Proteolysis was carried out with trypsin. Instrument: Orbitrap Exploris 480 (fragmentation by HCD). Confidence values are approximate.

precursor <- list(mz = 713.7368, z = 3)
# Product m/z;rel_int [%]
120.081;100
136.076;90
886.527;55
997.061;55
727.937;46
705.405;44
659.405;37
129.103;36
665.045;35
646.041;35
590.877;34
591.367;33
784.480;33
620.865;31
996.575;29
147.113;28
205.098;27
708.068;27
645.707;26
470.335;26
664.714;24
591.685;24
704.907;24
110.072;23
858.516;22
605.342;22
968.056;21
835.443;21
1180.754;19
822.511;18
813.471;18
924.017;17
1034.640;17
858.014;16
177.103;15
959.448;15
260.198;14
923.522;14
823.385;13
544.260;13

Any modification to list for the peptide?
No modification to report.

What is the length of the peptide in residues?
Peptide length = 18 residues.

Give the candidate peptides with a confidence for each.
- FGYGFIHHPDRLTKPLIK	99%

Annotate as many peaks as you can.
110.072: imm(H)
120.081: imm(F)
129.103: y1-H2O
136.076: imm(Y)
147.113: y1
177.103: a2
205.098: b2
260.198: y2
470.335: y4
590.877: y10²⁺
645.707: y16³⁺
646.041: y16³⁺ iso1
659.405: y11²⁺
664.714: y17³⁺
665.045: y17³⁺ iso1
708.068: prec-NH3³⁺
727.937: y12²⁺
784.480: y13²⁺
835.443: b14²⁺
858.014: y14²⁺
858.516: y14²⁺ iso1
886.527: y15²⁺
959.448: b8
968.056: y16²⁺
996.575: y17²⁺
1180.754: y10